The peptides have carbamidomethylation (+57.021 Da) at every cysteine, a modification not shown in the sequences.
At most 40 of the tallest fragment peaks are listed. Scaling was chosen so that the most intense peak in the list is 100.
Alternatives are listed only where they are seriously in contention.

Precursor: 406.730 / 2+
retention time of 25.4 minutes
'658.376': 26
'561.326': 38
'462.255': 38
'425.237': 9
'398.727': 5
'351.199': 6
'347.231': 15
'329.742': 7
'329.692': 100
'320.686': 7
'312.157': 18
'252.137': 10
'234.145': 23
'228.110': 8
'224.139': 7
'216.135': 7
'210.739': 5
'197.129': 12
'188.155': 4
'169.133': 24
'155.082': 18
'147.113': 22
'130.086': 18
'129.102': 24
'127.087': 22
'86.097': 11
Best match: PGPVSDLK, probability 95%
Calculated monoisotopic mass: 811.4440 Da
From protein: Titin (TTN, Q8WZ42)
Residues: 19626-19633
Organism: Homo sapiens
Precursor neutral mass: 811.445 Da
Specificity: one end was not made by the enzyme
Ion assignments: 329.692 (y6++); 561.326 (y5); 462.255 (y4); 658.376 (y6); 129.102 (y1-H2O); 169.133 (internal PV-CO); 147.113 (y1); 127.087 (a2); 130.086 (y1-NH3); 155.082 (b2); 197.129 (internal PV); 86.097 (L/I immonium); 252.137 (b3); 224.139 (a3); 320.686 (y6-H2O++); 351.199 (b4)

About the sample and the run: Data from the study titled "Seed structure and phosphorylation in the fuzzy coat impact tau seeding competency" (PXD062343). In terms of species, the sample is from Homo sapiens. Digestion: trypsin. Tandem mass spectra were obtained on Orbitrap Exploris 480 by means of HCD fragmentation.